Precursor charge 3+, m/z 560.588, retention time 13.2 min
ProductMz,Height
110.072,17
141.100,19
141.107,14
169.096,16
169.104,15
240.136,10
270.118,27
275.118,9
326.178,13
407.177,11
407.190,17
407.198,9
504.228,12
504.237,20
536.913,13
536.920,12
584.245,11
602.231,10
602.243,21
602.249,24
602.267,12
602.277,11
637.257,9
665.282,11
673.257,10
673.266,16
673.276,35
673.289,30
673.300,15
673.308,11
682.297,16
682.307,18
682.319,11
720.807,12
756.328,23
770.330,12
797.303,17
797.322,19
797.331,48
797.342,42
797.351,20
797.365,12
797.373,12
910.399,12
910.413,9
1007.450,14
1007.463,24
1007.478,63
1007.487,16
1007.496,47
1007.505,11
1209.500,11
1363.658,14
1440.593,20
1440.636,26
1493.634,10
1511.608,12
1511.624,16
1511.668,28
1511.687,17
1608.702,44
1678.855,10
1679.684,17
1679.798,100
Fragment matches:
| m/z | ion |
|---|---|
| 797.331 | y6+ |
| 1608.702 | y15+ |
| 673.276 | b8+ |
| 1511.668 | y14+ |
| 270.118 | y2+ |
| 1007.463 | y8+ |
| 756.328 | y14++ |
| 504.237 | y8++ |
| 1440.593 | y13+ |
| 141.100 | a2+ |
| 682.307 | y5+ |
| 110.072 | imm H |
| 169.096 | b2+ |
| 770.330 | b9+ |
| 720.807 | y13++ |
| 665.282 | y5-NH3+ |
| 407.177 | y3+ |
| 240.136 | b3+ |
| 1493.634 | y14-H2O+ |
| 910.413 | y7+ |
Likeliest peptide: APASGSSDPLDFQHHN [0.99]
Mods: none | Formula: C71H102N22O26 | Explained intensity: 33% | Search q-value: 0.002 | Protein match: Probable carboxypeptidase X1 (CPXM1, Q96SM3) | Residues: 286-301 | Neutral mass: 1678.742 Da

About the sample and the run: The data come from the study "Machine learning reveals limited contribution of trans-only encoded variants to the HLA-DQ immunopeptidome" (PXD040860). The analysed material came from Homo sapiens. Conditions of this sample: run type: fraction series; strain: IHW09063; material: HLA-homozygous B lymphoblastoid cells; medium: RPMI with 15% fetal bovine serum and sodium pyruvate; extract: HLA-DQ-bound peptides (SPVL3 antibody affinity eluate); fraction: RP-HPLC fraction 18. The peptides were not produced by a protease digestion step. The experiment used TripleTOF 5600 as its mass spectrometer.